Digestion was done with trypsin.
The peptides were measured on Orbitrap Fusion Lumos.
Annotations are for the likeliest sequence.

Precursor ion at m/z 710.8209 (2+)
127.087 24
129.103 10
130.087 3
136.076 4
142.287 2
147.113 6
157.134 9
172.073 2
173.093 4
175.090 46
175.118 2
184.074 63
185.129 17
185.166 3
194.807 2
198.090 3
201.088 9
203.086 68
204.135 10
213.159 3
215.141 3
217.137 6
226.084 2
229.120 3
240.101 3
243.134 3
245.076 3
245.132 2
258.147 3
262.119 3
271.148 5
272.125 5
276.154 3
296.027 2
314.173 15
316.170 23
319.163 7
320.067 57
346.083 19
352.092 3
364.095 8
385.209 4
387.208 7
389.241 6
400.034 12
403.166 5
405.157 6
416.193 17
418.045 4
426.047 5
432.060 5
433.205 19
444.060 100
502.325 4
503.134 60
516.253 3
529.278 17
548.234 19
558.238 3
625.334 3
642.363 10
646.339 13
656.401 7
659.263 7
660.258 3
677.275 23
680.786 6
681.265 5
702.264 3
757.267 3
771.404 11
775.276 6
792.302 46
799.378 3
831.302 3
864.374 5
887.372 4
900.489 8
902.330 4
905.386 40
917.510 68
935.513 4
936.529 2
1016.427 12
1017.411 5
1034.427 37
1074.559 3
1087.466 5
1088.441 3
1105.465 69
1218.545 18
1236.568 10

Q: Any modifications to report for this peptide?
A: No reportable modification.

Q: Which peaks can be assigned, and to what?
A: 147.113 is y1 +K | 204.135 is y2 +G | 319.163 is y3 +D | 433.205 is y4 +N | 548.234 is y5 +D | 677.275 is y6 +E | 792.302 is y7 +D | 905.386 is y8 +I | 1034.427 is y9 +E | 1105.465 is y10 +A | 1218.545 is y11 +I | 203.086 is b2 +AM | 316.170 is b3 +I | 387.208 is b4 +A | 516.253 is b5 +E | 129.103 is y1-H2O | 130.087 is y1-NH3 | 659.263 is y6-H2O | 775.276 is y7-NH3 | 887.372 is y8-H2O | 1016.427 is y9-H2O | 1017.411 is y9-NH3 | 1087.466 is y10-H2O | 1088.441 is y10-NH3 | 175.090 is a2 | 157.134 is internal IA-CO | 173.093 is internal AE-CO | 185.129 is internal IA | 201.088 is internal AE | 215.141 is internal EI-CO | 217.137 is internal MI-CO | 229.120 is internal ID | 243.134 is internal EI | 245.076 is internal DE | 245.132 is internal MI | 314.173 is internal IAE

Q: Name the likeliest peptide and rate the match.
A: AMIAEIDEDNDGK (0.99)